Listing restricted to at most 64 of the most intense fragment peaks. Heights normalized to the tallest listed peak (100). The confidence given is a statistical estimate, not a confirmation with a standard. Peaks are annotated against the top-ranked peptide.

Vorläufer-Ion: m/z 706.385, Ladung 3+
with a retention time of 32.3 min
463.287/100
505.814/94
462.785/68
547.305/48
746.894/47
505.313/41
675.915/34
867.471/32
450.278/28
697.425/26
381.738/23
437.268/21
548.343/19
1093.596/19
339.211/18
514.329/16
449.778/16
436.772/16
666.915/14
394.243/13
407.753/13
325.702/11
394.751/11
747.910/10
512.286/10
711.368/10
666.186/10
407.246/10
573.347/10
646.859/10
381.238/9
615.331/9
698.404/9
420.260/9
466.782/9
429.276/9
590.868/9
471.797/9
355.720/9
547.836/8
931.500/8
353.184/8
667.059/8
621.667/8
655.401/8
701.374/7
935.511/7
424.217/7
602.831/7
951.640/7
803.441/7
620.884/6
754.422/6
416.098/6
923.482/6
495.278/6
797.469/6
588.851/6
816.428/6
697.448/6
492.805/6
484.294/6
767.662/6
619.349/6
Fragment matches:
y10 1093.596
y10^2 547.305
y12^2 +AQ 646.859
y13^2 +E 711.368
y14^2 +A 746.894
y15^2 +L 803.441
y16^2 +Q 867.471
y17^2 +Q 931.500
b5 512.286
y11-NH3^2 602.831
a5 484.294
Rank 1: AAIQQLAEAQPEATAKNLLH [90%]
Monoisotopic mass: 2116.1277 Da; Backbone bonds with an ion: 7 of 19; Source protein: Stalled ribosome sensor GCN1 (Gcn1, E9PVA8); Location: 72-91; Order not fixed by the main ion series: A1-I3, A9-Q10, P11-H20

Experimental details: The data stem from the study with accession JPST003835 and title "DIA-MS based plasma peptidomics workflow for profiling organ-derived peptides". Species of origin: Mus musculus. Digestion enzyme: none used. The data come from timsTOF HT.